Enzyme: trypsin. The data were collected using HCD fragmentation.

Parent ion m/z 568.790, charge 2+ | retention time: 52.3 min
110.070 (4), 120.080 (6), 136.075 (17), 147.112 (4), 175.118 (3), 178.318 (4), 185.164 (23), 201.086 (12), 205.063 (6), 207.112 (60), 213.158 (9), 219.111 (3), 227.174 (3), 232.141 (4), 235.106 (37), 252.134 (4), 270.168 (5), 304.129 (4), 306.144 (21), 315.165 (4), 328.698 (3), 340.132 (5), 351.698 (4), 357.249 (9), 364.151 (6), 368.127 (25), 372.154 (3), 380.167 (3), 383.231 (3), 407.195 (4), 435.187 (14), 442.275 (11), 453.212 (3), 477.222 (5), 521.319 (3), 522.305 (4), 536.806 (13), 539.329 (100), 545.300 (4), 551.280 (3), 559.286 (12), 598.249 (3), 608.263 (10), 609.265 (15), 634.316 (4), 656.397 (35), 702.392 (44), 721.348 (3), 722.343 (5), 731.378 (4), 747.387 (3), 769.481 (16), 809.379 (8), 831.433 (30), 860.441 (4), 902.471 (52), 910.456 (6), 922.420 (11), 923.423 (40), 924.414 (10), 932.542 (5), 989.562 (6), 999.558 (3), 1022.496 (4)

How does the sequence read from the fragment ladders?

Precursor m/z = 568.790, charge = 2+, neutral mass = 1135.565 Da.

y ions: C-terminus first, starting mass water plus a proton (19.018):
y1 175.118: +156.100 = R
y2 232.141: +57.023 = G
y4 442.275: +210.134 = maybe L/I + P; order not shown
y5 539.329: +97.054 = P
y6 702.392: +163.063 = Y
y7 831.433: +129.041 = E
y8 902.471: +71.038 = A
What is left from the last y ion to MH+: 234.10 = maybe A + Y, or F + S, or H + P; order not shown

b ions in order from the N-terminus, measured from a proton (1.007):
b2 235.106: +234.099 = maybe A + Y, or F + S, or H + P; order not shown
b3 306.144: +71.038 = A
b4 435.187: +129.043 = E
b5 598.249: +163.062 = Y

Putting the steps together: [234.099]AEYP[210.134]GR. This is not a full sequence.

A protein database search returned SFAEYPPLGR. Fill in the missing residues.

The gap of 234.099 is SF, calculated 234.100.
The gap of 210.134 is PL, calculated 210.137.
The peptide's calculated mass is 1135.566 Da.

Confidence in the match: 99%
Fragment assignments:
120.080  imm F
136.075  imm Y
175.118  y1
201.086  int. AE
207.112  a2
219.111  int. FA
232.141  y2
235.106  b2
270.168  y5^2
306.144  b3
351.698  y6^2
364.151  int. AEY
435.187  b4
442.275  y4
522.305  y5-NH3
539.329  y5
598.249  b5
702.392  y6
831.433  y7
902.471  y8